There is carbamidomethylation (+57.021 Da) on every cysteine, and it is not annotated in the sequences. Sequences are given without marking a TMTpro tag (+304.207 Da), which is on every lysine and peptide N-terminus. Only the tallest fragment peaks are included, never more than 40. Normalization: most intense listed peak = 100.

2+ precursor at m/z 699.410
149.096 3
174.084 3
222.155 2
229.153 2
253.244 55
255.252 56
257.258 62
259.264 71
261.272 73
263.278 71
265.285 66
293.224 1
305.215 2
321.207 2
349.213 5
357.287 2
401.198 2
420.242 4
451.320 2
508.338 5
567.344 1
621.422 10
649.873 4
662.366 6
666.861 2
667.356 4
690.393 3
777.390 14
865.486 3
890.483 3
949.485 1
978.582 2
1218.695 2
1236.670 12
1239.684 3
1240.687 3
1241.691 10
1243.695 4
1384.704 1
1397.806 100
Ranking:
#1 DLEDLGK (fairly high)
Mods: only the fixed ones | Residues whose order the peaks leave open: none
Peak assignments:
prec	1397.806
b4	777.390
y3	621.422
b3	662.366
y2	508.338
b1	420.242
prec-H2O++	690.393
b5	890.483
y5	865.486
y1	451.320
cleaved tag	305.215
y6	978.582

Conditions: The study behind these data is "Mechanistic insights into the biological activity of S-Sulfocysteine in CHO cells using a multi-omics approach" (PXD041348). The analysed material came from Cricetulus griseus. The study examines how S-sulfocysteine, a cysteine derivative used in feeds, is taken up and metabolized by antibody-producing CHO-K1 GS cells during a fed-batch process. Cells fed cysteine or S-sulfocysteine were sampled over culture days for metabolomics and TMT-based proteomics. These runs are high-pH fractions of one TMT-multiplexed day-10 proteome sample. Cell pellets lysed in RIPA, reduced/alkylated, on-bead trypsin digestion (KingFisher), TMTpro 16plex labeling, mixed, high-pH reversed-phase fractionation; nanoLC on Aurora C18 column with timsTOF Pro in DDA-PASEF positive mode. Experimental condition: run type: fraction series; strain: CHO-K1 GS; material: cells; extract: tryptic peptides, high pH reversed-phase fraction; fraction: fraction 1. For digestion, trypsin was used. Data acquired on timsTOF Pro.